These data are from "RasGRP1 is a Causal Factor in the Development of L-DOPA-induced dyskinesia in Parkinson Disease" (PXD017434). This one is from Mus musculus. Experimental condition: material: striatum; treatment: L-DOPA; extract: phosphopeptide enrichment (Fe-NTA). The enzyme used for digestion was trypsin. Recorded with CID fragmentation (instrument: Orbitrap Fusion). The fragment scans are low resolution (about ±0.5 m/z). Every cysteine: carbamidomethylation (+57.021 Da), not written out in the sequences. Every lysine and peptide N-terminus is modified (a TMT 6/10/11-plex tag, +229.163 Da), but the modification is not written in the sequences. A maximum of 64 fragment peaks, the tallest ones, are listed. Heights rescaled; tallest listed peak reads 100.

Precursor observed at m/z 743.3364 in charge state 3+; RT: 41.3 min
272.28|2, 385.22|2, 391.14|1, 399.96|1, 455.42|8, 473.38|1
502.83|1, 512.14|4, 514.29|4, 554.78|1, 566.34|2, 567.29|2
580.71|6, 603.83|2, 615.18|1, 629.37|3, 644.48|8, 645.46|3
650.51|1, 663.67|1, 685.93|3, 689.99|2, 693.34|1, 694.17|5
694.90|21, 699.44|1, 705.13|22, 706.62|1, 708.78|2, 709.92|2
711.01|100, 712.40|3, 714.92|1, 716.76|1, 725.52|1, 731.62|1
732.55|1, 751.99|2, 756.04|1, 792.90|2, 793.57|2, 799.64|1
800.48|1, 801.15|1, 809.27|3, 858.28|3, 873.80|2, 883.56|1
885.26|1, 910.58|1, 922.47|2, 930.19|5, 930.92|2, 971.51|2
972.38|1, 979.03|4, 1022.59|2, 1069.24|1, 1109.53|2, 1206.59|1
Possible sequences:
* QGGGDHQIHS[Phospho]ASDDEIPR | 85%
* QGGGDHQIHSAS[Phospho]DDEIPR | 10%
These differ only in where the modification sits.
Elemental formula: C85[13C]4H140N28[15N]O36P
Calculated monoisotopic mass: 2226.9858 Da
Precursor mass error: +0.7 ppm
Bonds covered: 5 of 17
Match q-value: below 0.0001
Interpreted peaks under the best match:
711.01  prec-H3PO4+++
644.48  b5
694.17  b12-H3PO4++
930.19  b16-H3PO4++
514.29  y4
629.37  y5
645.46  b5 M+1
809.27  b14-H3PO4++
603.83  y10++
385.22  y3